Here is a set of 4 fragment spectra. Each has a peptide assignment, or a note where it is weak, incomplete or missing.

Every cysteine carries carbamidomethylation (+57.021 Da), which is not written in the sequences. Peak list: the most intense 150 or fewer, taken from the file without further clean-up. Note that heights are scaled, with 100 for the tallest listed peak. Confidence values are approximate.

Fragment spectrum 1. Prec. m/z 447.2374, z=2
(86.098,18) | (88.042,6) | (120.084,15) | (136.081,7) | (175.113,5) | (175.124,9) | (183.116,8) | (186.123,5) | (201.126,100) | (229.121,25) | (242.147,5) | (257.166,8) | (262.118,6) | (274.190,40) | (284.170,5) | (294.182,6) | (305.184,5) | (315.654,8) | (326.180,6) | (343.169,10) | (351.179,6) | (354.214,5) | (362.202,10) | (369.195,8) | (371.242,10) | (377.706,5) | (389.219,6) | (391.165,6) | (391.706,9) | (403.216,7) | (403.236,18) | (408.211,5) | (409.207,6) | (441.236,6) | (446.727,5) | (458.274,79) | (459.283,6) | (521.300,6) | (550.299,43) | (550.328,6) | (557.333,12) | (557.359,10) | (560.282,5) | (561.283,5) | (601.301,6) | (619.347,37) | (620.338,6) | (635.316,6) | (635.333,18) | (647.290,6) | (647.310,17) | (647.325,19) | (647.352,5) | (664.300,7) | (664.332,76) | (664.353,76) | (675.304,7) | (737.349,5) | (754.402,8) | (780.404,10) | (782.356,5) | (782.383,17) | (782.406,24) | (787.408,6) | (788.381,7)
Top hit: IDLYDVR
Assignment confidence: less likely
Other contenders: none
Labelled peaks: 274.190 [y2]; 389.219 [y3]; 780.404 [y6]; 229.121 [b2]; 647.352 [y5-H2O]; 201.126 [a2]; 86.098 [immonium L/I]

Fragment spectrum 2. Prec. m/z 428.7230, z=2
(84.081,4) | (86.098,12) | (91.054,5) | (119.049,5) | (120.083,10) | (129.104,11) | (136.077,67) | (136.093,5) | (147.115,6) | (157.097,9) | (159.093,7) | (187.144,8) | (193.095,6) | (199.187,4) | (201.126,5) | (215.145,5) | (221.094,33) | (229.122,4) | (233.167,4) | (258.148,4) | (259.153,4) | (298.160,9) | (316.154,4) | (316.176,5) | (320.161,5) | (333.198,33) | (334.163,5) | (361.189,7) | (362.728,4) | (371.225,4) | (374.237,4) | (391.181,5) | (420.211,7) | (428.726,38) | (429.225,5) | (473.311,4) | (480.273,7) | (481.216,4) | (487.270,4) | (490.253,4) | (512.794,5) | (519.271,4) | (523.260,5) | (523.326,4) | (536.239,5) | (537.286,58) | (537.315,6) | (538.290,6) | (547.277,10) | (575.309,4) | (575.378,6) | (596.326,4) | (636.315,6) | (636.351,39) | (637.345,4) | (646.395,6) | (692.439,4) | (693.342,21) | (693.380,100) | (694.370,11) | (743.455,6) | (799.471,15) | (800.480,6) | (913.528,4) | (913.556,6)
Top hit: no peptide assigned

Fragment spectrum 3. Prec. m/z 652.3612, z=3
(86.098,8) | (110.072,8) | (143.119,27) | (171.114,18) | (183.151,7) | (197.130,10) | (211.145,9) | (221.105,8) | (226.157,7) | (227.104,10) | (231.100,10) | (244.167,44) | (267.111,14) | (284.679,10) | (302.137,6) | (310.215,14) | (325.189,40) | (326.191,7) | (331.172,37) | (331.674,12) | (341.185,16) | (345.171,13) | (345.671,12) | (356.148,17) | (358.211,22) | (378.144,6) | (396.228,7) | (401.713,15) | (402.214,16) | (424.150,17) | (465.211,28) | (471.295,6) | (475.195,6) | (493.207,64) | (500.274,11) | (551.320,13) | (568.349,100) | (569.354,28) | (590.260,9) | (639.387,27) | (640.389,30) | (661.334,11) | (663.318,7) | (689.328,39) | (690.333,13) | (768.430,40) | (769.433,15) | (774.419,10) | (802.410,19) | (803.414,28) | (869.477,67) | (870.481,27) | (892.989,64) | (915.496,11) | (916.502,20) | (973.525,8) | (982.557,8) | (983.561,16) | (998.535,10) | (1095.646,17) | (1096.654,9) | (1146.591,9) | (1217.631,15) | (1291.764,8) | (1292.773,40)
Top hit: no confident match

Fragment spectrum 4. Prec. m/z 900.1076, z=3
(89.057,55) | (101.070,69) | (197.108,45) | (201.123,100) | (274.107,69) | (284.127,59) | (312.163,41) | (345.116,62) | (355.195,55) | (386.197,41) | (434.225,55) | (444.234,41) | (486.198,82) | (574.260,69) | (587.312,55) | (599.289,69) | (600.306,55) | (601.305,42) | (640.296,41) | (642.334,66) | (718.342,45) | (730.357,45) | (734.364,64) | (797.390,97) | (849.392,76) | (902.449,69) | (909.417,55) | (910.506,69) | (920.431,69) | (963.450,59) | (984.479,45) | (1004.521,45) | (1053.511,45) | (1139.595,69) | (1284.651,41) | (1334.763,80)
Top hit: none found

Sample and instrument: Organism: Homo sapiens. Deep one-shot shotgun proteome profiling of an adult human dermal fibroblast cell line using a two-meter monolithic silica C18 capillary column without prefractionation. Triplicate measurements were merged to build a customised protein database for a project on iPS cells. The sample was digested using trypsin. Data acquired on TripleTOF 5600.